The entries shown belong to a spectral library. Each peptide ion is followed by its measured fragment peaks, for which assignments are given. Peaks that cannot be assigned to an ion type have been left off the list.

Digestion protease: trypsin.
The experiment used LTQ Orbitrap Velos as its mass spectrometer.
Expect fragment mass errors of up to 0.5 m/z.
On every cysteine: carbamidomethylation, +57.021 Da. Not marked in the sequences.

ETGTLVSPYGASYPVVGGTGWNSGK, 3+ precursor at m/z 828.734
484.2	197	b5-18
579.7	339	y12(2+)
583.3	331	b6-18
584.3	159	b6-18+i
601.2	633	b6
602.4	173	b6+i
648.3	328	y6
661.5	155	y13(2+)
688.4	227	b7
712.5	160	b14(2+)
806.5	577	y8
807.4	271	y8+i
811.5	999	b16(2+)
863.4	685	y9
864.4	306	y9+i
899.1	218	y18(2+)
942.6	615	y19(2+)
947.7	252	b20(2+)
962.6	185	y10
992.2	188	y20(2+)
1040.6	345	b21(2+)
1076.5	182	b11
1158.6	287	y12
1159.6	156	y12+i
1326.5	310	b13
1327.6	198	b13+i
Reliability: secure, 99%

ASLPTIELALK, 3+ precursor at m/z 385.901
130.1	33	y1-17
147.0	78	y1
159.0	55	b2
222.7	109	y4(2+)
254.1	64	b3-18
260.2	180	y2
272.1	34	b3
278.2	242	y5-18(2+)
283.2	501	b6-18(2+)
287.2	229	y5(2+)
292.2	137	b6(2+)
331.2	429	y3
343.8	251	y6(2+)
347.8	186	b7-18(2+)
356.8	460	b7(2+)
413.3	188	b8(2+)
433.9	119	y8-18(2+)
442.8	143	y8(2+)
444.3	665	y4
445.3	160	y4+i
448.8	161	b9(2+)
452.2	288	b5-18
453.2	63	b5-18+i
470.2	312	b5
471.3	64	b5+i
490.5	170	y9-18(2+)
499.5	206	y9(2+)
505.5	90	b10(2+)
534.0	137	y10-18(2+)
565.3	148	b6-18
566.3	35	b6-18+i
573.4	999	y5
574.3	256	y5+i
583.3	173	b6
584.3	41	b6+i
686.4	116	y6
687.5	39	y6+i
694.3	62	b7-18
712.4	136	b7
713.4	48	b7+i
Reliability: secure, 99%

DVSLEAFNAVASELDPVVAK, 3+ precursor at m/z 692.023
513.4	320	y5
523.9	193	b10(2+)
544.4	206	b5
559.5	431	b11(2+)
615.2	226	b6
628.4	856	y6
629.5	265	y6+i
657.1	195	y13(2+)
667.5	330	b13(2+)
724.1	500	b14(2+)
730.6	179	y14(2+)
741.5	999	y7
742.5	317	y7+i
830.7	295	y16(2+)
870.6	208	y8
879.6	212	b17(2+)
929.2	546	b18(2+)
930.6	683	y18(2+)
947.5	175	b9
957.6	289	y9
964.7	199	b19(2+)
1028.6	202	y10
1046.5	227	b10
1117.5	172	b11
Reliability: secure, 99%